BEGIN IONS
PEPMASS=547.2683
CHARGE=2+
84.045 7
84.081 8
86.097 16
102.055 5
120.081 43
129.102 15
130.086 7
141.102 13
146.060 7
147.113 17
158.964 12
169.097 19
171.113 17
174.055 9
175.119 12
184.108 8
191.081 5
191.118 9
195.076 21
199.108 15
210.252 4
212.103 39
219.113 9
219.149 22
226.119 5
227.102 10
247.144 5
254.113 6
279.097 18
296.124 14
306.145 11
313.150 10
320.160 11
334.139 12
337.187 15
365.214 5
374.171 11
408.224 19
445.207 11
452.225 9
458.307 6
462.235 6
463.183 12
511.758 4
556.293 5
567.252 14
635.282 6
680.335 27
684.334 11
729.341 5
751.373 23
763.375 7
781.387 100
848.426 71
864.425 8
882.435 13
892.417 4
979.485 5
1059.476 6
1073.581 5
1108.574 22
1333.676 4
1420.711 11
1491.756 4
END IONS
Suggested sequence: NPTPEFAW[Trp->Kynurenin]K 0.90
Theoretical neutral mass: 1092.5240 Da
Intensity explained: 46%
Bond coverage: 7 of 8
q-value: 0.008
Organism: Nitrososphaera viennensis
Order taken from the database: E5-F6
Fragment ions: imm(E-H2O) 84.045, imm(K-NH3) 84.081, imm(E) 102.055, imm(F) 120.081, y1-H2O 129.102, y1-NH3 130.086, y1 147.113, a2 184.108, b2-NH3 195.076, b2 212.103, b3-NH3 296.124, b3 313.150, y2-NH3 320.160, y2 337.187, internal-PEF 374.171, y3 408.224, internal-PEFA 445.207, internal-PEFAW[Trp->Kynurenin] 635.282, y5 684.334, y6-H2O 763.375, y6 781.387, y7-H2O 864.425, y7 882.435, y8 979.485

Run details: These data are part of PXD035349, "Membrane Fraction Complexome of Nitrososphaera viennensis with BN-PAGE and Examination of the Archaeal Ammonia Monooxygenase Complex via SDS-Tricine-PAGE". Taxon: Nitrososphaera viennensis EN76. Sample conditions: strain: EN76; material: membrane fraction; medium: freshwater medium with ammonium chloride and pyruvate; setting: continuous bioreactor culture; extract: n-dodecyl-beta-D-maltoside solubilised membrane proteins, gel bands. Cleavage enzyme: trypsin. The measurements were made on Q Exactive HF. The software merged each recognised isotope cluster into one peak at charge 1.